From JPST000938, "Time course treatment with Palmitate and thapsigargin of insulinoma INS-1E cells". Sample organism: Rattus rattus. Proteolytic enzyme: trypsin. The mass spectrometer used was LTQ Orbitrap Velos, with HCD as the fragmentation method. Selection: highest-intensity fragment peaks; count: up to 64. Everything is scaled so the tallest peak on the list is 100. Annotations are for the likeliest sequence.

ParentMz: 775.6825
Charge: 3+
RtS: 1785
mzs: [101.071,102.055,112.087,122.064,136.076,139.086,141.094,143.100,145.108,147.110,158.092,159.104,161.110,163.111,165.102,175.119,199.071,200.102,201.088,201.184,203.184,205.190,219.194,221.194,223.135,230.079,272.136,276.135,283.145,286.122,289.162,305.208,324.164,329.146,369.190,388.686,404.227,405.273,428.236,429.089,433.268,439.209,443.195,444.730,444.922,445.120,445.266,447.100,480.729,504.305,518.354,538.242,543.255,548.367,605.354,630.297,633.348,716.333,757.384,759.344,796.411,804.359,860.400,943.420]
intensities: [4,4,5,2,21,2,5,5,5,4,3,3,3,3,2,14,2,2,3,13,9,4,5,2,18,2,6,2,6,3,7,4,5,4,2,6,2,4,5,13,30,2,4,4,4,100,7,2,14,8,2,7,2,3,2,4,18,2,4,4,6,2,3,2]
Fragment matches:
y1 +R	175.119
y2 +N	289.162
y3 +R	445.266
y3^2+	223.135
y5^2+ +SD	324.164
y6^2+ +E	388.686
y7^2+ +T	439.209
b1 +[+304.2054]-Q	433.268
b2 +A	504.305
b3 +E	633.348
b4 +Y	796.411
y1-NH3	158.092
y2-NH3	272.136
y3-NH3	428.236
y4-NH3	543.255
y5-NH3	630.297
y6-NH3	759.344
a1	405.273
a3	605.354
imm. Q	101.071
imm. E	102.055
imm. R-NH3	112.087
imm. Y	136.076
tag ion	305.208
ID: [+304.2054]-QAEYFQDDM[+15.9949]TESDRNR
Confidence in the match: 99%
Modifications: an iTRAQ 8-plex tag on the N-terminus and oxidation on M9 | Chemical formula: C88[13C]7H145N28[15N]O37S | Intensity explained: 42% | Bond coverage: 10 of 15 | Source protein: DDB1- and CUL4-associated factor 11 (Dcaf11, Q5M9G8) | Protein positions: 514-529